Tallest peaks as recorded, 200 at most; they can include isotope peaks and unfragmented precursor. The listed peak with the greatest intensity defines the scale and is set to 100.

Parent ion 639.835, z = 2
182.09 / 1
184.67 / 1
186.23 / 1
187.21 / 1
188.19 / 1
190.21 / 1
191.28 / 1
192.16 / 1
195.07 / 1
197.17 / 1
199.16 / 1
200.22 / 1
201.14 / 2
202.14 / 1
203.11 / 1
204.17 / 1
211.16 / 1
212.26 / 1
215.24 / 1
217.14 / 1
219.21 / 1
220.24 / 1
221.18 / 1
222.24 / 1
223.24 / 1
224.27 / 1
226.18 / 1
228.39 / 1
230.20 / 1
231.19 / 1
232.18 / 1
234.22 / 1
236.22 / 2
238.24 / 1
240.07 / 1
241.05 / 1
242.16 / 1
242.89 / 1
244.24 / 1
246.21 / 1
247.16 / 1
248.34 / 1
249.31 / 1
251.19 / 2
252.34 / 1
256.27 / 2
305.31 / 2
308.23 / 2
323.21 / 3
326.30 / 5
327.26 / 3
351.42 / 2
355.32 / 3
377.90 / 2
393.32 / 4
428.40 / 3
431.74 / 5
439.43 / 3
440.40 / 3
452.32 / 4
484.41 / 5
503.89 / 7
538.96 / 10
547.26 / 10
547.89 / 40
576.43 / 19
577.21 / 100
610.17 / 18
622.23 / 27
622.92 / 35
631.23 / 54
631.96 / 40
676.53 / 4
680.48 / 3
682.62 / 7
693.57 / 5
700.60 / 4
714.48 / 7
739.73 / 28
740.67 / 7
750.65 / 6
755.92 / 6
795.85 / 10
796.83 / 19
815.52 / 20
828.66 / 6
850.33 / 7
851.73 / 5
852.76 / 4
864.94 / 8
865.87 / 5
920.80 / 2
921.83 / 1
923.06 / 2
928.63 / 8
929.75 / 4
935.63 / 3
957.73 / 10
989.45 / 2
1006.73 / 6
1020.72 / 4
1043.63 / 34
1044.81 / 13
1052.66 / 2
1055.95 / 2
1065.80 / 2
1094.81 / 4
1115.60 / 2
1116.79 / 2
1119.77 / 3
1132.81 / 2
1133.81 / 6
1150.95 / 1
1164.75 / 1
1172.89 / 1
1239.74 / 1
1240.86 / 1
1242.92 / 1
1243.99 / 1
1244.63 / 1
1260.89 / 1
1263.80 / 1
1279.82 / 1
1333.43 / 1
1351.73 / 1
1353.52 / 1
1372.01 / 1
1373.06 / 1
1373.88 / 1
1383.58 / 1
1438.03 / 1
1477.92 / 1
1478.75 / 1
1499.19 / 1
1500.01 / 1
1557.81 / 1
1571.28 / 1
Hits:
1. VK(+8)DLTDDELGR(+10) (0.99)
Theoretical neutral mass: 1277.6582 Da; Share of listed intensity explained: 30%; Bonds covered: 8 of 10; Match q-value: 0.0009; Protein: Small ribosomal subunit protein uS13 (rpsM, A6QJ68); Residues: 45-55; Order not fixed by the main ion series: V1-K2, L9-G10
Fragment matches:
* 631.23 = precursor-H2O^2+
* 547.89 = b10^2+
* 1043.63 = y9
* 815.52 = y7
* 1044.81 = y9 13C
* 538.96 = b10-H2O^2+
* 928.63 = y8
* 714.48 = y6
* 484.41 = y4
* 1020.72 = b9-NH3
* 1094.81 = b10
* 929.75 = y8 13C
* 680.48 = b6
* 355.32 = y3
* 236.22 = b2
* 351.42 = b3

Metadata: The sample was sourced from Staphylococcus aureus subsp. aureus str. Newman. Sample conditions: strain: Newman; material: cells; medium: chemically defined medium without methionine; treatment: methionine addition after methionine deprivation; dose: 10 mM methionine. Proteins were cut into peptides with trypsin. Fragment masses are of low resolution, good to about 0.5 m/z.